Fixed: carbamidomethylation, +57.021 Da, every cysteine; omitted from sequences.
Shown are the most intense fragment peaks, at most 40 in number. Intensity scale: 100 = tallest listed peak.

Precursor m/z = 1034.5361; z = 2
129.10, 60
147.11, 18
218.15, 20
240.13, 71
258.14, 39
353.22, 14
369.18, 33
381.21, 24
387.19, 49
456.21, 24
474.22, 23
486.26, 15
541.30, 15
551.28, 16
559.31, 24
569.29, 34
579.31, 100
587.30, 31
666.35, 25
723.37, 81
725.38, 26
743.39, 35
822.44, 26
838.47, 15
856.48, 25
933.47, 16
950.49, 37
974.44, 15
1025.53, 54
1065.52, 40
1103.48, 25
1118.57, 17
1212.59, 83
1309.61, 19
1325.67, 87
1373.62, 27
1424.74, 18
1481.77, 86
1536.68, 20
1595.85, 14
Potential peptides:
- EKESIGVIFDQVGSPTYAK - 99%
Mods: none; Calculated mass: 2067.0524 Da; Precursor error: +2.5 ppm; Explained intensity: 88%; Bond coverage: 16 of 18; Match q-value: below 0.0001; Species: Sulfurospirillum multivorans; Precursor neutral mass: 2067.058 Da; Residues the ladder does not order: E1-K2, P15-T16
What each peak is: 579.31 y5; 1325.67 y12; 1481.77 y14; 1212.59 y11; 723.37 y7; 240.13 b2-H2O; 129.10 y1-H2O; 1025.53 precursor-H2O²⁺; 387.19 b3; 1065.52 y10; 258.14 b2; 950.49 y9; 743.39 b7; 569.29 b5-H2O; 369.18 b3-H2O; 587.30 b5; 725.38 b7-H2O; 822.44 y8; 666.35 y6; 856.48 b8; 559.31 a5; 381.21 y3; 456.21 b4-H2O; 474.22 b4; 218.15 y2; 147.11 y1; 1424.74 y13; 1118.57 b10; 551.28 b10-NH3²⁺; 933.47 y9-NH3; 838.47 b8-H2O
Probably co-isolated: IGTVYYGNVEYYM[Oxidation]QPTR/2 at m/z 1035.49, with 974.44 y7; 1103.48 y8; 1373.62 y11; 1536.68 y12

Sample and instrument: Species in the dataset: Sulfurospirillum multivorans and Sulfurospirillum cavolei NBRC 109482. Sample conditions: material: cells; extract: crude extract, short SDS gel cleanup. The digestion used trypsin. MS/MS on Orbitrap Fusion, fragmentation by HCD.